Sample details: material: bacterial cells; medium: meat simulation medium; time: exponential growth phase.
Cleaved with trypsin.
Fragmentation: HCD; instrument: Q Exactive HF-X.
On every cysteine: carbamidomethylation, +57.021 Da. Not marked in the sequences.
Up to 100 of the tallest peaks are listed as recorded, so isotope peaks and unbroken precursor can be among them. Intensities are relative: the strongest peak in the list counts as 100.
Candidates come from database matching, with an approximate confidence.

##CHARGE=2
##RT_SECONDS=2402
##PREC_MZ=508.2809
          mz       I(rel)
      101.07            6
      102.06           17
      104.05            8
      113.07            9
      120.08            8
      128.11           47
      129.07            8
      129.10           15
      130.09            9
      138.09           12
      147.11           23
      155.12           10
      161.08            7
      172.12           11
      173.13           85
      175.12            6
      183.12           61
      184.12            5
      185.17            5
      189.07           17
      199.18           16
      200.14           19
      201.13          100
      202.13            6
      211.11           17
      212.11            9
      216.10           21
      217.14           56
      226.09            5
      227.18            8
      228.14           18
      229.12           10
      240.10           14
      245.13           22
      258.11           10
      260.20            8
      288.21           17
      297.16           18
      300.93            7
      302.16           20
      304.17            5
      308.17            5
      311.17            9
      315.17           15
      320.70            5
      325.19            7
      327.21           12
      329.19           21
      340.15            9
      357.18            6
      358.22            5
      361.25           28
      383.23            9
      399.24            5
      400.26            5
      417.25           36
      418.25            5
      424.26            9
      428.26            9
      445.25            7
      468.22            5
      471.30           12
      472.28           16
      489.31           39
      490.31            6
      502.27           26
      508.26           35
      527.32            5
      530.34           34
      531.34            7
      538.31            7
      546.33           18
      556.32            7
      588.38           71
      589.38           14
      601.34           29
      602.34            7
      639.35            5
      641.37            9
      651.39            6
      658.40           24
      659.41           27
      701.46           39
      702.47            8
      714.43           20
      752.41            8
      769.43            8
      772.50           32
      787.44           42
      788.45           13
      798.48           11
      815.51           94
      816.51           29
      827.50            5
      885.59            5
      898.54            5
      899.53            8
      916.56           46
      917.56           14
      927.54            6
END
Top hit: EVEQIERL
Assignment confidence: 99%
Other possibilities: -
Mods: none
Error: +12.5 ppm
Explained intensity: 21%
Bonds covered: 5 of 7
Residues whose order the peaks leave open: E1-V2, R7-L8
Ion assignments:
101.07: immonium Q
102.06: a1
201.13: a2
202.13: a2 isotope
211.11: b2-H2O
229.12: b2
288.21: y2
320.70: y5-H2O++
340.15: b3-H2O
357.18: int(VEQ)
399.24: y3-H2O
417.25: y3
418.25: y3 isotope
468.22: b4-H2O
530.34: y4
531.34: y4 isotope
641.37: y5-NH3
658.40: y5
769.43: y6-H2O
787.44: y6
788.45: y6 isotope
Likely interfering peptide: MIILGDKVK [z=2] - y1 147.11, b2 245.13, b3 358.22, y4 489.31, y5 546.33, y6 659.41, y7 772.50, y8 885.59